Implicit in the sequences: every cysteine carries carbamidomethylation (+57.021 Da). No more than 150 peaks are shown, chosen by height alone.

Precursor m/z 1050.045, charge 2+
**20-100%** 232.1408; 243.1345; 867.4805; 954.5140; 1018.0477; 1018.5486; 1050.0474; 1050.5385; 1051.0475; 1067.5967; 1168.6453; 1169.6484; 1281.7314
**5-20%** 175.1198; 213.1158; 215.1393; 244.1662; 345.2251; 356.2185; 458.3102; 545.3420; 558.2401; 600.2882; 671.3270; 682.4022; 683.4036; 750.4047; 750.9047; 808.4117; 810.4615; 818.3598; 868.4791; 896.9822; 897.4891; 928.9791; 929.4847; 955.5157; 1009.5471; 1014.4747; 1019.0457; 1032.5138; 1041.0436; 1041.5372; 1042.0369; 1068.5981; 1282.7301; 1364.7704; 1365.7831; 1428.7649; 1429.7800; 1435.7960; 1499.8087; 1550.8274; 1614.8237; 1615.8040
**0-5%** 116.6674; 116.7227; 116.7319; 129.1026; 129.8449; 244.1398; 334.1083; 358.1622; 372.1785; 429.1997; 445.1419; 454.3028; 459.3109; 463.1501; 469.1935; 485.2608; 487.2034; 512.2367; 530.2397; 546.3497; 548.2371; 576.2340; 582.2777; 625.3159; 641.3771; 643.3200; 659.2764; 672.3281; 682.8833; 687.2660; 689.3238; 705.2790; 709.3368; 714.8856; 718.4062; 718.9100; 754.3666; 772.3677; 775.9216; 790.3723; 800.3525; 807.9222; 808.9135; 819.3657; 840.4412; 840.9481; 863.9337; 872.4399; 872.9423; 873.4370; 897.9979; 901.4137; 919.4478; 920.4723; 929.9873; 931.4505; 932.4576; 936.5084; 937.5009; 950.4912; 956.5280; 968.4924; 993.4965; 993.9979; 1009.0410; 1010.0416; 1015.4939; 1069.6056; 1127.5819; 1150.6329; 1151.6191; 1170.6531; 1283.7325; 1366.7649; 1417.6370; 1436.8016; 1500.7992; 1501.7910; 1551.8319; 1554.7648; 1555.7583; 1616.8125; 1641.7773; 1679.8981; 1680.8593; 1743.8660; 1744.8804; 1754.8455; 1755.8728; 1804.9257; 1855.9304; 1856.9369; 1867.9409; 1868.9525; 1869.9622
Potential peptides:
1. IEIEDAM[+15.9949]LTLSGQHSIIGR: 99%
Modifications: oxidation on M7; Chemical formula: C89H151N25O31S; Bond coverage: 18 of 18; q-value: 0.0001; Protein match: Superoxide dismutase [Cu-Zn] (sod1, O73872); Order taken from the database: none
Peak assignments: 175.1198 = y1, 215.1393 = a2, 232.1408 = y2, 243.1345 = b2, 244.1398 = b2 M+1, 334.1083 = int DAM[+15.9949], 345.2251 = y3, 356.2185 = b3, 358.1622 = int IED, 372.1785 = int EIE, 429.1997 = int IEDA, 458.3102 = y4, 459.3109 = y4 M+1, 463.1501 = int EDAM[+15.9949], 485.2608 = b4, 487.2034 = int EIED, 545.3420 = y5, 546.3497 = y5 M+1, 582.2777 = b5-H2O, 600.2882 = b5, 671.3270 = b6, 672.3281 = b6 M+1, 682.4022 = y6, 682.8833 = y13-CH4SO++, 683.4036 = y6 M+1, 714.8856 = y13++, 718.4062 = y14-CH4SO++, 718.9100 = y14-CH4SO++ M+1, 750.4047 = y14++, 750.9047 = y14++ M+1, 754.3666 = b7-CH4SO, 775.9216 = y15-CH4SO++, 800.3525 = b7-H2O, 807.9222 = y15++, 810.4615 = y7, 818.3598 = b7, 819.3657 = b7 M+1, 840.4412 = y16-CH4SO++, 840.9481 = y16-CH4SO++ M+1, 863.9337 = y16-NH3++, 867.4805 = y8, 868.4791 = y8 M+1, 872.4399 = y16++, 872.9423 = y16++ M+1, 873.4370 = y16++ M+2, 896.9822 = y17-CH4SO++, 897.4891 = y17-CH4SO++ M+1, 897.9979 = y17-CH4SO++ M+2, 920.4723 = y17-NH3++, 928.9791 = y17++, 929.4847 = y17++ M+1, 929.9873 = y17++ M+2, 931.4505 = b8, 932.4576 = b8 M+1, 936.5084 = y9-H2O, 954.5140 = y9, 955.5157 = y9 M+1, 968.4924 = b9-CH4SO, 993.4965 = y18++, 993.9979 = y18++ M+1, 1014.4747 = b9-H2O, 1018.0477 = parent-CH4SO++, 1018.5486 = parent-CH4SO++ M+1, 1019.0457 = parent-CH4SO++ M+2, 1041.0436 = parent-H2O++, 1041.5372 = parent-H2O++ M+1, 1042.0369 = parent-H2O++ M+2, 1050.0474 = parent++, 1067.5967 = y10, 1068.5981 = y10 M+1, 1069.6056 = y10 M+2, 1150.6329 = y11-H2O, 1151.6191 = y11-NH3, 1168.6453 = y11, 1169.6484 = y11 M+1, 1170.6531 = y11 M+2, 1281.7314 = y12, 1282.7301 = y12 M+1, 1283.7325 = y12 M+2, 1364.7704 = y13-CH4SO, 1365.7831 = y13-CH4SO M+1, 1428.7649 = y13, 1429.7800 = y13 M+1, 1435.7960 = y14-CH4SO, 1436.8016 = y14-CH4SO M+1, 1499.8087 = y14, 1500.7992 = y14 M+1, 1501.7910 = y14 M+2, 1550.8274 = y15-CH4SO, 1551.8319 = y15-CH4SO M+1, 1554.7648 = b14, 1555.7583 = b14 M+1, 1614.8237 = y15, 1641.7773 = b15, 1743.8660 = y16, 1744.8804 = y16 M+1, 1754.8455 = b16, 1867.9409 = b17, 1868.9525 = b17 M+1, 1869.9622 = b17 M+2

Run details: Sample species: Danio rerio. Conditions of this sample: material: gastrointestinal tract. For digestion, trypsin was used. Instrument: Q Exactive HF; fragmentation: HCD.